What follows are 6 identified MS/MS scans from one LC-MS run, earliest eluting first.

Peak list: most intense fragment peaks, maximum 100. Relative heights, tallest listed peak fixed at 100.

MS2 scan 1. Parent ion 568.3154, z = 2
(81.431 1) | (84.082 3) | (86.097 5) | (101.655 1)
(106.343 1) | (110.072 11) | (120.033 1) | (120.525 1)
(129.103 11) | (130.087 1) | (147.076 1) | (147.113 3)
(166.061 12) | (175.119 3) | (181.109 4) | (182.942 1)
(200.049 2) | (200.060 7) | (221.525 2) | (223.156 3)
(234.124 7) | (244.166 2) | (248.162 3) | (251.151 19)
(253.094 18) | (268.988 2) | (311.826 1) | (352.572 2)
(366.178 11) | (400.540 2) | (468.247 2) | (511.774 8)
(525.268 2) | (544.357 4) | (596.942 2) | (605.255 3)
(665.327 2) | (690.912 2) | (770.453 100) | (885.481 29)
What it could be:
1. IHDPELQKR (confidence 99%)
Marked peaks: imm(K-NH3) at 84.082, imm(L/I) at 86.097, imm(H) at 110.072, y1 at 175.119, a2 at 223.156, b2 at 251.151, int HD at 253.094, b3 at 366.178, int PELQ at 468.247, y8²⁺ at 511.774, y4 at 544.357, y6 at 770.453, y7 at 885.481

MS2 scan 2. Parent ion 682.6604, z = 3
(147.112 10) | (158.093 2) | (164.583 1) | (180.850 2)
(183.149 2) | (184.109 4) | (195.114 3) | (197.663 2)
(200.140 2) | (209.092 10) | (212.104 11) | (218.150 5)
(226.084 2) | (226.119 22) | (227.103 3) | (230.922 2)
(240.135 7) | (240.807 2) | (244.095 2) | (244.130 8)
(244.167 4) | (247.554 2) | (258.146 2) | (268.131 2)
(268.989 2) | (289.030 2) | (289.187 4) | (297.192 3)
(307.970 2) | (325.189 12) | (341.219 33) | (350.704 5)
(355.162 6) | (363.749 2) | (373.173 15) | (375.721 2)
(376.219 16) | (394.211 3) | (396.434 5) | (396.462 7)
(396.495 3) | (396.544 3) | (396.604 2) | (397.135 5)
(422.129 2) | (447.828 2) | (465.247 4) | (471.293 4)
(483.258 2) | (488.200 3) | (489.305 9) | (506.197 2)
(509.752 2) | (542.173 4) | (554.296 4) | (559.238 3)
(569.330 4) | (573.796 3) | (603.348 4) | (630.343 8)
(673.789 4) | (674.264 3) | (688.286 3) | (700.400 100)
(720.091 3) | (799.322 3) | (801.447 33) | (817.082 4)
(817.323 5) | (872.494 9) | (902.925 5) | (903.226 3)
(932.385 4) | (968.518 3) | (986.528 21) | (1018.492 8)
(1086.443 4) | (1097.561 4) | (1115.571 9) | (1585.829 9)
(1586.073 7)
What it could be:
1. DKEDADEKENATPNISAAK (confidence 99%)
Marked peaks: y1 at 147.112, int PN-CO at 184.109, y2-H2O at 200.140, int PN at 212.104, y2 at 218.150, int EN-H2O at 226.084, b2-H2O at 226.119, b2-NH3 at 227.103, int KE-H2O at 240.135, int EN at 244.095, b2 at 244.130, int KE at 258.146, y3 at 289.187, int PNI at 325.189, y7²⁺ at 350.704, b3-H2O at 355.162, b3 at 373.173, y4 at 376.219, y5-H2O at 471.293, int PNISA at 483.258, b4 at 488.200, y5 at 489.305, int PNISAA at 554.296, b5 at 559.238, y6 at 603.348, b12²⁺ at 673.789, b6 at 674.264, y7 at 700.400, y8 at 801.447, y10-H2O at 968.518, y10 at 986.528, y11-H2O at 1097.561, y11 at 1115.571

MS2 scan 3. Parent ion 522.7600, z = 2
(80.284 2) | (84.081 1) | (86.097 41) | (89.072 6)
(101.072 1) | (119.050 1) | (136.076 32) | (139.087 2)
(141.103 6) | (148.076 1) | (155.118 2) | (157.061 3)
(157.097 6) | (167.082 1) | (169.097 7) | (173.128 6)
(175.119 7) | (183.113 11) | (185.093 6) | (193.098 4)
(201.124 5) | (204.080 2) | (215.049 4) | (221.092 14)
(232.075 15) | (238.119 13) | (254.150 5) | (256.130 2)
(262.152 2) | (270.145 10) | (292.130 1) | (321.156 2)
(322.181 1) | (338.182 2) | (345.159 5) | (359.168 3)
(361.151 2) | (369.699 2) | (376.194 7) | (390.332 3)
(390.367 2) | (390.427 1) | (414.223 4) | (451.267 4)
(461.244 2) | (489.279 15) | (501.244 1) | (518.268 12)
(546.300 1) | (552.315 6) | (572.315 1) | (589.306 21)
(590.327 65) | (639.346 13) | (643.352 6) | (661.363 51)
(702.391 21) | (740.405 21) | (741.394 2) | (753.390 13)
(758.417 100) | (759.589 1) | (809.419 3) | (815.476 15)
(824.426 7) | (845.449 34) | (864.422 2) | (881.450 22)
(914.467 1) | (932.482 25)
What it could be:
1. YGANSTIYR (confidence 99%)
Marked peaks: imm(L/I) at 86.097, imm(Y) at 136.076, y1 at 175.119, a2 at 193.098, b2 at 221.092, b3 at 292.130, y2-NH3 at 321.156, y2 at 338.182, y3 at 451.267, y4 at 552.315, y5 at 639.346, y6 at 753.390, y7 at 824.426, y8-NH3 at 864.422, y8 at 881.450
Apparently also in the isolation window: LSSPATLNSR [z=2] - b2 at 201.124, y2 at 262.152, y3 at 376.194, y4 at 489.279, y5 at 590.327, y6 at 661.363, y7 at 758.417, y8 at 845.449, y9 at 932.482

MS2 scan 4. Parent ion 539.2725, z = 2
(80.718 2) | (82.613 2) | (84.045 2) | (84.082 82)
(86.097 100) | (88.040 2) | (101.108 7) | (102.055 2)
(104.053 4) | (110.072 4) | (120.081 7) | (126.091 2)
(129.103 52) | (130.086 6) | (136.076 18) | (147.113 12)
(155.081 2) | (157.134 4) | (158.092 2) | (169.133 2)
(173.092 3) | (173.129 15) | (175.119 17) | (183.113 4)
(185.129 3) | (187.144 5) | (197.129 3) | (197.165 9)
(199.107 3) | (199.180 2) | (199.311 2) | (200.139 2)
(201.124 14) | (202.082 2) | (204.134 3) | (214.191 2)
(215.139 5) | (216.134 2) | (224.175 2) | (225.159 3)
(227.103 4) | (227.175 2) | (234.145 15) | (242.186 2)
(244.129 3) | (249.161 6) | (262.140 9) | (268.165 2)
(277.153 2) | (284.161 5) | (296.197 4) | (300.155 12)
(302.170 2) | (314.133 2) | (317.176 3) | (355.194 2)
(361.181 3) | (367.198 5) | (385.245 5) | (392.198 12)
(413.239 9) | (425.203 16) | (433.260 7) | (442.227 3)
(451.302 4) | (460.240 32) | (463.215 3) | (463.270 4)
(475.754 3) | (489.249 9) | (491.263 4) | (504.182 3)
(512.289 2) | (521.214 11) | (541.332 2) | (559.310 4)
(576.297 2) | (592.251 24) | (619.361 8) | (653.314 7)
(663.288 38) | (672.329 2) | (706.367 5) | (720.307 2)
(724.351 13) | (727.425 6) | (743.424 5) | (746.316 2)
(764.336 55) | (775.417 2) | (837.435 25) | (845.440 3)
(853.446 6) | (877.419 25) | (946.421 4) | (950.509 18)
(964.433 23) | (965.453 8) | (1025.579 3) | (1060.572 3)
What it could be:
1. ISLTAAC[Carbamidomethyl]ADR (confidence 99%)
Marked peaks: imm(L/I) at 86.097, imm(D) at 88.040, y1-NH3 at 158.092, a2 at 173.129, y1 at 175.119, b2-H2O at 183.113, b2 at 201.124, int TAA at 244.129, int SLT-H2O at 284.161, b3-H2O at 296.197, int SLT at 302.170, y3 at 361.181, y4 at 521.214, y5 at 592.251, y6 at 663.288, y7 at 764.336, y8 at 877.419
Apparently also in the isolation window: KIIADIYDK [z=2] - y1 at 147.113, b2 at 242.186, y2 at 262.140, y3 at 425.203, b5 at 541.332, y5 at 653.314, y6 at 724.351, y7 at 837.435

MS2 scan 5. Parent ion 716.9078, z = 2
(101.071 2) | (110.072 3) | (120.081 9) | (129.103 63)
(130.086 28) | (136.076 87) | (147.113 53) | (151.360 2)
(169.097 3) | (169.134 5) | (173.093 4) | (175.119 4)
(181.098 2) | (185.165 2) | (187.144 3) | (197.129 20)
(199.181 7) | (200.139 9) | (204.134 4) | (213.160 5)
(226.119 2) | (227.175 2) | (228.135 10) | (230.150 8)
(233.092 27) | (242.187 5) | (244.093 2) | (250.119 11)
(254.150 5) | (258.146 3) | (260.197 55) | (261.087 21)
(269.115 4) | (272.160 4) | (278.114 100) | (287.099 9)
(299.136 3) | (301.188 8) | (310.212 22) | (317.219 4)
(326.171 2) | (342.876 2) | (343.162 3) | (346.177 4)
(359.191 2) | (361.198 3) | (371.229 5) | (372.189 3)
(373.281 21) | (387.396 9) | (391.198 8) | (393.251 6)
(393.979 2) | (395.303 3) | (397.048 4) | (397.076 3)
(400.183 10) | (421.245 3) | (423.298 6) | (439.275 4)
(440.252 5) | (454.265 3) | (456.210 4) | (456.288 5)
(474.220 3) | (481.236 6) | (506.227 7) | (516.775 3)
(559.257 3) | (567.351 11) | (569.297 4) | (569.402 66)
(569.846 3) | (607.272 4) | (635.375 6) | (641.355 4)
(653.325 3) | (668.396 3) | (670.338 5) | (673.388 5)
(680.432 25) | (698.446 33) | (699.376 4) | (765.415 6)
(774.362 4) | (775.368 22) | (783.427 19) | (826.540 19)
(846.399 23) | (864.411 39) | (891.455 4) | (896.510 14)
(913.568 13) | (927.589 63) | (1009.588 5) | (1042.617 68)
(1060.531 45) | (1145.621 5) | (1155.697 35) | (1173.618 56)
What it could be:
1. YNLDTKEPVIIK (confidence 99%)
Marked peaks: y1-H2O at 129.103, y1-NH3 at 130.086, imm(Y) at 136.076, y1 at 147.113, int PV-CO at 169.134, int VI-CO at 185.165, int PV at 197.129, int II-CO at 199.181, int NL-CO at 200.139, int VI at 213.160, int II at 227.175, int NL at 228.135, int TK at 230.150, y2-H2O at 242.187, a2 at 250.119, int KE at 258.146, y2 at 260.197, b2-NH3 at 261.087, b2 at 278.114, int PVI at 310.212, int EPV at 326.171, int NLD at 343.162, int TKE at 359.191, y3 at 373.281, b3 at 391.198, int PVII at 423.298, int KEPV at 454.265, int DTKE at 474.220, b8²⁺ at 481.236, b4 at 506.227, y5 at 569.402, y10-NH3²⁺ at 569.846, b5 at 607.272, y11²⁺ at 635.375, y6-H2O at 680.432, y6 at 698.446, y7 at 826.540, b7-H2O at 846.399, b7 at 864.411, y8 at 927.589, y9 at 1042.617, b9 at 1060.531, a10 at 1145.621, y10 at 1155.697, b10 at 1173.618

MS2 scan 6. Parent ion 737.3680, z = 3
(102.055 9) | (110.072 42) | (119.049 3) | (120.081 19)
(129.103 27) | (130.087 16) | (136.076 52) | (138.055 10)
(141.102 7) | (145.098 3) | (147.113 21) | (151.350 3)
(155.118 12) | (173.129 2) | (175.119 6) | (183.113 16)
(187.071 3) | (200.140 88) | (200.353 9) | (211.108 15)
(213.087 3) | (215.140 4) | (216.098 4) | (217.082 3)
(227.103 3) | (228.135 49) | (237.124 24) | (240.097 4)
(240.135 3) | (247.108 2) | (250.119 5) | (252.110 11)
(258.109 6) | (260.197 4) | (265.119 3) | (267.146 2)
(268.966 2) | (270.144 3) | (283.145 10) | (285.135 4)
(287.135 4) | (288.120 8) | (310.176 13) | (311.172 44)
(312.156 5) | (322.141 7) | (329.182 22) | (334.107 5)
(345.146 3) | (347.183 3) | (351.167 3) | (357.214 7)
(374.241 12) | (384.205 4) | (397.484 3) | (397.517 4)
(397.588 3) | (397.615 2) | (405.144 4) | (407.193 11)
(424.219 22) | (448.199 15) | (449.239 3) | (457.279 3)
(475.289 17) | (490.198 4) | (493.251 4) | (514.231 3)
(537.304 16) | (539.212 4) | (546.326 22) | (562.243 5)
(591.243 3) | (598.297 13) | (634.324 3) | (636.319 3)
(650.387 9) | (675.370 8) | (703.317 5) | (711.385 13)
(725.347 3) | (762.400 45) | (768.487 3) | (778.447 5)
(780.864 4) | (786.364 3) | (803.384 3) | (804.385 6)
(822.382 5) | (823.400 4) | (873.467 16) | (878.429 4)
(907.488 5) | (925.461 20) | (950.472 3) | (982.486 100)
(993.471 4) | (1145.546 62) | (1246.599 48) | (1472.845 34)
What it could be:
1. YFHNLQKDEQEQILNYK (confidence 99%)
Marked peaks: imm(E) at 102.055, imm(H) at 110.072, imm(F) at 120.081, y1-H2O at 129.103, y1-NH3 at 130.087, imm(Y) at 136.076, y1 at 147.113, a2 at 283.145, y2 at 310.176, y3-NH3 at 407.193, y3 at 424.219, b3 at 448.199, int HNLQ at 493.251, y4 at 537.304, b4 at 562.243, y5 at 650.387, y6 at 778.447, b12²⁺ at 780.864, b6-NH3 at 786.364, b6 at 803.384, y7 at 907.488
Apparently also in the isolation window: NLTYGYSEATNIK [z=2] - b2 at 228.135, y2 at 260.197, b3 at 329.182, y3 at 374.241, y4 at 475.289, y5 at 546.326, y6 at 675.370, y7 at 762.400, y8 at 925.461, y9 at 982.486, y10 at 1145.546, y11 at 1246.599

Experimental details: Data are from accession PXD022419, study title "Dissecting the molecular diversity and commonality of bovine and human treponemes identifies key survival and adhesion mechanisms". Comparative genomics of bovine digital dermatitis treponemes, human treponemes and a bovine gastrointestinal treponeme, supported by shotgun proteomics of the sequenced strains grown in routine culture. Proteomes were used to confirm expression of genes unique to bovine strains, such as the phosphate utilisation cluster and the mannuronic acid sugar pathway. The sample: organism: Treponema phagedenis; material: cell pellet. Digestion protease: trypsin. Source instrument: Q Exactive.